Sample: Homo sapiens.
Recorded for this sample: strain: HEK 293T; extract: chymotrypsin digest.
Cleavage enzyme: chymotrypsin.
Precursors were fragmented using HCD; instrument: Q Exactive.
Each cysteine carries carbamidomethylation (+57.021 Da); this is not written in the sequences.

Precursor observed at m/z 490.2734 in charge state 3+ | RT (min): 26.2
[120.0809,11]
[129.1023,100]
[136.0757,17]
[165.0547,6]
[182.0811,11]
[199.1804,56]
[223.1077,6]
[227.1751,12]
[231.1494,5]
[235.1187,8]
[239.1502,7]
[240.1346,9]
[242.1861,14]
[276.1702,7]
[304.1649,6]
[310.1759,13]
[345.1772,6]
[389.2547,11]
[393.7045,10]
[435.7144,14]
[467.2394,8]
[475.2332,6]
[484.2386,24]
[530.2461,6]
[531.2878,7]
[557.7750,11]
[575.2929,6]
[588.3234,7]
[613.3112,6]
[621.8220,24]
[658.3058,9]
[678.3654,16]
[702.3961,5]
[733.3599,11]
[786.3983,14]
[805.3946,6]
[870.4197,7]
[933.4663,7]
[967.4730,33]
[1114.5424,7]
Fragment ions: imm F (120.08), imm Y (136.08), y1 (182.08), a2 (199.18), b2 (227.18), internal-PH (235.12), internal-LK (242.19), internal-KF (276.17), y2 (310.18), internal-LKF (389.25), y7++ (435.71), y8-H2O++ (475.23), y8++ (484.24), internal-PHSAH (530.25), y9++ (557.78), y4 (575.29), y10-NH3++ (613.31), y10++ (621.82), internal-PHSAHQ (658.31), y11++ (678.37), y6 (733.36), y7 (870.42), y8 (967.47), y9 (1114.54)
Match: ILKFPHSAHQKY - 0.99
Elemental formula: C70H105N19O16; Theoretical neutral mass: 1467.7987 Da; Matched intensity: 62%; Bonds covered: 9 of 11; Source protein: Large ribosomal subunit protein eL14 (RPL14, P50914); Protein's organism: Homo sapiens; Observed mass: 1467.798 Da; Residues whose order the peaks leave open: S7-A8, H9-Q10